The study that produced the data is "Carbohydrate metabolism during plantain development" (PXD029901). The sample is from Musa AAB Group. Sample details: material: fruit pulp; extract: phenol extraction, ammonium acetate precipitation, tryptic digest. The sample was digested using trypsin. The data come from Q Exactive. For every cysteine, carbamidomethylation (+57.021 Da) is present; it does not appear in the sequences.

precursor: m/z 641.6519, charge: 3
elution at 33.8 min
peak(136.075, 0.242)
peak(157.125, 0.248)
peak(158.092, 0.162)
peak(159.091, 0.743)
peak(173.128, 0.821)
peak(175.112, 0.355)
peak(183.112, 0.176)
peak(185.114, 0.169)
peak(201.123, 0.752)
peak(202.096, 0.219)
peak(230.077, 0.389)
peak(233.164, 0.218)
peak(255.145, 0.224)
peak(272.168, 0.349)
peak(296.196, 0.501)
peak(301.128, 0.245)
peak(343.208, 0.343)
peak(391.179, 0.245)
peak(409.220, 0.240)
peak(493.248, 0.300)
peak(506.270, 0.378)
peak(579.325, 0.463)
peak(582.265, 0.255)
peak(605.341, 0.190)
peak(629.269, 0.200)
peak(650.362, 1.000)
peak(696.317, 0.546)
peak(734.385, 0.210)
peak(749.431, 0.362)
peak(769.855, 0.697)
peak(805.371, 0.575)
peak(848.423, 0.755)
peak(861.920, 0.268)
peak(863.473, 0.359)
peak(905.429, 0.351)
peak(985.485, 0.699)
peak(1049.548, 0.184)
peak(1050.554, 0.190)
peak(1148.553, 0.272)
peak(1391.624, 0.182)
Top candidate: ISLAFGDAYHNEVYAPR, 99%
Chemical formula: C88H127N23O26
Monoisotopic mass: 1921.9323 Da
Bonds covered: 13 of 16
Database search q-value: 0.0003
Observed mass: 1921.934 Da
Order not fixed by the main ion series: G6-A8, P16-R17
Labelled peaks: a2 173.128, y7 848.423, b2 201.123, y8 985.485, y13++ 769.855, y14++ 805.371, y12++ 696.317, b3-H2O 296.196, y4 506.270, y16++ 905.429, y2 272.168, y3 343.208, y8++ 493.248, y9 1148.553, y15++ 861.920, int YH 301.128, imm Y 136.075, y2-NH3 255.145, y6 734.385, y5 605.341, y12 1391.624, b2-H2O 183.112, y1-NH3 158.092